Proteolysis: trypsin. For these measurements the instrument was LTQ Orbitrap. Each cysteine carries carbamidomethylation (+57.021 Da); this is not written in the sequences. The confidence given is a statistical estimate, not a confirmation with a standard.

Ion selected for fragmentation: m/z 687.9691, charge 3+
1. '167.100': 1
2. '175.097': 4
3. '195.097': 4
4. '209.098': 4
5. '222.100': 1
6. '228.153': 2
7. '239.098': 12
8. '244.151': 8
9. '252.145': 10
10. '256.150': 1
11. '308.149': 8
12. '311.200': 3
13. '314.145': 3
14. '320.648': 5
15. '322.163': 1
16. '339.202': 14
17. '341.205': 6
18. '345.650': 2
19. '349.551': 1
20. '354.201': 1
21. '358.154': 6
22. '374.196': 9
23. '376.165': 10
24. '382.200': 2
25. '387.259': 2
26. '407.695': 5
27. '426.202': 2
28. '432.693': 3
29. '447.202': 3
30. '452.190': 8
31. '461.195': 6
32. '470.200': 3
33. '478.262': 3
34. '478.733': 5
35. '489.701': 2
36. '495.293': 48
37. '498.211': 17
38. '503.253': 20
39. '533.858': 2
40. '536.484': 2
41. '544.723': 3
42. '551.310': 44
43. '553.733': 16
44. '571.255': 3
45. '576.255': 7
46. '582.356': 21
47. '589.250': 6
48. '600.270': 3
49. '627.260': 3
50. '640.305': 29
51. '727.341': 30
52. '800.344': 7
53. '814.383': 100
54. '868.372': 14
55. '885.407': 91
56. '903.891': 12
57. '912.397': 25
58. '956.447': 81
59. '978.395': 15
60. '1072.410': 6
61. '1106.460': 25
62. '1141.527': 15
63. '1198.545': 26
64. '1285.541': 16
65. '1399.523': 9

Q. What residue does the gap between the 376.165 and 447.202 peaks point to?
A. It works out to 71.037, which fits alanine (A) (residue mass 71.037).

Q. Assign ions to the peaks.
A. 503.253 y4; 640.305 y5 +H; 727.341 y6 +S; 814.383 y7 +S; 407.695 y7 2+; 885.407 y8 +A; 956.447 y9 +A; 478.733 y9 2+; 1141.527 y11 +GQ; 571.255 y11 2+; 1198.545 y12 +G; 912.397 y18 2+; 376.165 b3 +THH; 447.202 b4 +A; 576.255 b5 +E; 345.650 b6 2+ +N; 461.195 b9 2+ +SSG; 978.395 b10 +G; 489.701 b10 2+; 1106.460 b11 +Q; 553.733 b11 2+; 589.250 b12 2+ +A; 868.372 y8-NH3; 903.891 y18-NH3 2+; 358.154 b3-H2O; 452.190 b9-H2O 2+; 544.723 b11-H2O 2+; 314.145 int. GGQA

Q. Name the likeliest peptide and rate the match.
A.
- THHAENSSGGQAASSHEQAR: 99%

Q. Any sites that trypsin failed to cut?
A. Missed cleavages: none.

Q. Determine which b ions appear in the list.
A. b3, b4, b5, b6, b9, b10, b11 and b12.